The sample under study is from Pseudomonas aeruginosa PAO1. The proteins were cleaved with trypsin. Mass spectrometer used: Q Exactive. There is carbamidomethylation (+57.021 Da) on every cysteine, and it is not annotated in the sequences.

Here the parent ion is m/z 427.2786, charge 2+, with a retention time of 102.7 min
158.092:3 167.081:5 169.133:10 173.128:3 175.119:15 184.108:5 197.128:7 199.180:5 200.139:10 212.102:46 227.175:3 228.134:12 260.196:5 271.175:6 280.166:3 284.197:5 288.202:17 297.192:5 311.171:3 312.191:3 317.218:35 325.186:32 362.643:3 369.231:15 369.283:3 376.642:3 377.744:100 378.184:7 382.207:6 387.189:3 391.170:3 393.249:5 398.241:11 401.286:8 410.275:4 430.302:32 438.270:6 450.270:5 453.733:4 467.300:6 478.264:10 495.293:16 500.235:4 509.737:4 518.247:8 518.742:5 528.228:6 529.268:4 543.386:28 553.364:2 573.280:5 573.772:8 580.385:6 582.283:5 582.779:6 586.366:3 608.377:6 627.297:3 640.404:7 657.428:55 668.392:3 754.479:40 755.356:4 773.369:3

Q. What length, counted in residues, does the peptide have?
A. Length: 8 residues.

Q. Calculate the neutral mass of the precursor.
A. Applying (m/z − 1.00728) × 2 yields 852.543 Da.

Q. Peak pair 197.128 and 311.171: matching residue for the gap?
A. Spacing 114.043 -> asparagine (N), residue mass 114.043.

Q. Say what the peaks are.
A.
260.196 → y2
317.218 → y3
430.302 → y4
543.386 → y5
657.428 → y6
754.479 → y7
377.744 → y7²⁺
197.128 → b2
311.171 → b3
640.404 → y6-NH3
369.231 → y7-NH3²⁺
169.133 → a2
184.108 → PN-CO internal
199.180 → II-CO internal
200.139 → NI-CO internal
212.102 → PN internal
227.175 → II internal
228.134 → NI internal
284.197 → IIG internal
325.186 → PNI internal
398.241 → NIIG internal
438.270 → PNII internal
495.293 → PNIIG internal
608.377 → PNIIGI internal

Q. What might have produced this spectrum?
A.
#1 VPNIIGIK [secure, 99%]

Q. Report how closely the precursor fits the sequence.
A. We calculate m/z 427.2789, so the error is -0.8 ppm.

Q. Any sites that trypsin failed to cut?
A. Count: 0.

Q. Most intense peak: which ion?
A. The peak at m/z 377.744 is y7²⁺: the last 7 residues (PNIIGIK), charge 2+.